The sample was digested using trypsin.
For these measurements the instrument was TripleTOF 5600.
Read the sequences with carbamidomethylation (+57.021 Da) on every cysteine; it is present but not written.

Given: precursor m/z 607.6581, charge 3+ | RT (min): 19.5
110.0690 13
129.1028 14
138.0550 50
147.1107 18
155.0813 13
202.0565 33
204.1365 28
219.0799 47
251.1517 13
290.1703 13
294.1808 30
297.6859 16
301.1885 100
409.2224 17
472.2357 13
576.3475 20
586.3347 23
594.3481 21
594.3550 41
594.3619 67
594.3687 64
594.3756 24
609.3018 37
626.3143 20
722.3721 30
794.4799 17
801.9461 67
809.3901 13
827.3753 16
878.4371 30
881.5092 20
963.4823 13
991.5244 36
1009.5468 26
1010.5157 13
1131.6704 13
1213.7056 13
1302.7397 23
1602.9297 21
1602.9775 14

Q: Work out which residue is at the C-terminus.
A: K = lysine.

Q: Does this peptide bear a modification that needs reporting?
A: Yes, as follows: oxidation on M2.

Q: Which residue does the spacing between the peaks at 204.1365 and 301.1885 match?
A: The gap amounts to 97.0520; the matching residue is proline (P) at residue mass 97.0528.

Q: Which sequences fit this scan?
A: AM[Oxidation]AESAIHISSIPPVPGK, very strong

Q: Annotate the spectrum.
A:
  147.11 y1
  204.14 y2
  301.19 y3
  594.36 y6
  297.69 y6++
  794.48 y8
  881.51 y9
  1131.67 y11
  801.95 y16++
  219.08 b2
  827.38 b8
  129.10 y1-H2O
  155.08 b2-CH4SO
  626.31 b7-CH4SO
  294.18 PPV internal
  409.22 SAIH internal
  110.07 imm H

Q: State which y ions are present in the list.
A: y1, y2, y3, y6, y8, y9, y11 and y16.

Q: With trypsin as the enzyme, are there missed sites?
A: Missed sites: 0.

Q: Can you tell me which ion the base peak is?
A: What appears at m/z 301.1885 is y3, namely the last 3 residues (PGK), charge 1+.

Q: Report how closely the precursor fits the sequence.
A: With a calculated m/z of 607.6573, the error comes to +1.2 ppm.